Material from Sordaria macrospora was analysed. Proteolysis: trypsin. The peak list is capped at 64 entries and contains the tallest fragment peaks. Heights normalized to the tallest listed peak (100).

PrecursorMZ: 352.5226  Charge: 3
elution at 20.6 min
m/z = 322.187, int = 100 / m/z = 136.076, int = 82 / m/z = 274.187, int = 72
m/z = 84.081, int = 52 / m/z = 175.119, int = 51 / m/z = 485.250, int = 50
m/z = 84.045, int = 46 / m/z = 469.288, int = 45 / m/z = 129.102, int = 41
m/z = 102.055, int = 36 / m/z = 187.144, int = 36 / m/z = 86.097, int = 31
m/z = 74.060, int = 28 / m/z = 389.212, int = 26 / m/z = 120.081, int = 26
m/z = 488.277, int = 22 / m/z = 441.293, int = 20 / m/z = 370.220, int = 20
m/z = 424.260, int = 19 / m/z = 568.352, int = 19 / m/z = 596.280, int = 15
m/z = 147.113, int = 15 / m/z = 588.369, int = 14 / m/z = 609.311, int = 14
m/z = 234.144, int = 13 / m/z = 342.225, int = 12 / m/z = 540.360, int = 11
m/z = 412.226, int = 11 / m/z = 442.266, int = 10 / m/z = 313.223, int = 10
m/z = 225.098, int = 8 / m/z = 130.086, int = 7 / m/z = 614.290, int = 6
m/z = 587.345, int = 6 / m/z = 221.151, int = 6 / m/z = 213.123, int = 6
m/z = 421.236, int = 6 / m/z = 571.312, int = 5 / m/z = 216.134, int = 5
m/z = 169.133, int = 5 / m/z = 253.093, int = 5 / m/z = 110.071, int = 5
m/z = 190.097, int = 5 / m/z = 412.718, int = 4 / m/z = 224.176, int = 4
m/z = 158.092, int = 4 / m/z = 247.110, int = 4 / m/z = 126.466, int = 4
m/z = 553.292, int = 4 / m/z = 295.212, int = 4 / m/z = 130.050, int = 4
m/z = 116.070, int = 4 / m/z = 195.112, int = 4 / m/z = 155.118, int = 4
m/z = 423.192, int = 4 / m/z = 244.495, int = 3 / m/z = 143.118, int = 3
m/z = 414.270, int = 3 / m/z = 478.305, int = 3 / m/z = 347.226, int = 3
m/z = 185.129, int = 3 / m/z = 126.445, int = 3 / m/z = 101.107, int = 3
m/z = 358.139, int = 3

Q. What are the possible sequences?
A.
1) KLAEEYFR | 0.99

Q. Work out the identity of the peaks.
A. {"84.045": "Imm-E-H2O", "84.081": "Imm-K-NH3", "86.097": "Imm-L/I", "101.107": "a1", "102.055": "Imm-E", "120.081": "Imm-F", "136.076": "Imm-Y", "158.092": "y1-NH3", "175.119": "y1", "213.123": "b4-NH3++", "224.176": "b2-H2O", "295.212": "b3-H2O", "313.223": "b3", "322.187": "y2", "414.270": "a4", "442.266": "b4", "485.250": "y3", "553.292": "b5-H2O", "571.312": "b5", "596.280": "y4-H2O", "614.290": "y4"}
Likely also present: GRGVVVVDVR [z=3] - y2 274.187, b4 370.220, y3 389.212, b5 469.288, b6 568.352